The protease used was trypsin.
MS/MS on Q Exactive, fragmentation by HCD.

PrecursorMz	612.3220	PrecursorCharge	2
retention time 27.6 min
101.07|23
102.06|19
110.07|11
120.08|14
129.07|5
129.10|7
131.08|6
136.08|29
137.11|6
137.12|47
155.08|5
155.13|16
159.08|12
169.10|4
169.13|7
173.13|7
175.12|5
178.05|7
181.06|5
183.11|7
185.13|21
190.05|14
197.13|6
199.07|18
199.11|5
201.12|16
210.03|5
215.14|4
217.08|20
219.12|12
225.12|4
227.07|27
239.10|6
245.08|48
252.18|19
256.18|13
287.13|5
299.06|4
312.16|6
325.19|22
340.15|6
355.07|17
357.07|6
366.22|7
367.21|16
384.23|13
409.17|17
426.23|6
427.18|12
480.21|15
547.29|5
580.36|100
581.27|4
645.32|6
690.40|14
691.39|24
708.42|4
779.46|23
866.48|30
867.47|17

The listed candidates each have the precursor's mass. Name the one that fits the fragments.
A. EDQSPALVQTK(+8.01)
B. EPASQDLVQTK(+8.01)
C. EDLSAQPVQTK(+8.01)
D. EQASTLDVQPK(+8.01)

EDLSAQPVQTK(+8.01), choice C.

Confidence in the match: secure
Peak annotations: 101.07 -> immonium Q, 102.06 -> a1, 131.08 -> int SA-CO, 137.12 -> y1-H2O, 155.13 -> y1, 159.08 -> int SA, 169.13 -> int PV-CO, 173.13 -> int LS-CO, 183.11 -> int LS-H2O, 197.13 -> int PV, 201.12 -> int LS, 217.08 -> a2, 227.07 -> b2-H2O, 245.08 -> b2, 256.18 -> y2, 287.13 -> int SAQ, 325.19 -> int QPV, 340.15 -> b3-H2O, 366.22 -> y3-H2O, 367.21 -> y3-NH3, 384.23 -> y3, 426.23 -> int PVQT, 427.18 -> b4-H2O, 580.36 -> y5, 690.40 -> y6-H2O, 691.39 -> y6-NH3, 708.42 -> y6, 779.46 -> y7, 866.48 -> y8